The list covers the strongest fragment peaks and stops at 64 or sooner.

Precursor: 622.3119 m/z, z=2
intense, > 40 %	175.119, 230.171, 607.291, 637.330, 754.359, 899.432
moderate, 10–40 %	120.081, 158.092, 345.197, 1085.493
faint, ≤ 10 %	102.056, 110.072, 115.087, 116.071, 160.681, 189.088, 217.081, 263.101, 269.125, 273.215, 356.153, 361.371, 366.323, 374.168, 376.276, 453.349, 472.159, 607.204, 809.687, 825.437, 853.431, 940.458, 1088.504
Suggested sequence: [+229.1629]-DFDFVSER, firm
Modified residues: a TMT 6/10/11-plex tag on the N-terminus | Calculated monoisotopic mass: 1242.6084 Da | Precursor error: +0.7 ppm | Source protein: Serine/threonine-protein kinase N3 (PKN3, Q6P5Z2) | Organism: Homo sapiens | Measured neutral mass: 1242.609 Da
Matched peaks: 102.056 -> imm E | 120.081 -> imm F | 158.092 -> y1-NH3 | 175.119 -> y1 | 189.088 -> internal-SE-CO | 217.081 -> internal-SE | 230.171 -> cleaved tag | 263.101 -> internal-FD | 345.197 -> b1 | 374.168 -> y3-NH3 | 607.291 -> b3 | 637.330 -> y5 | 754.359 -> b4 | 825.437 -> a5 | 853.431 -> b5 | 899.432 -> y7 | 940.458 -> b6

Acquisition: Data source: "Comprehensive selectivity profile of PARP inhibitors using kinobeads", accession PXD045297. Derived from Homo sapiens. Experimental condition: material: lysate mix of HEK293, K-562, HepG2 cells and placenta; method: kinobeads pull-down, TMT labelled. Proteolysis was carried out with trypsin.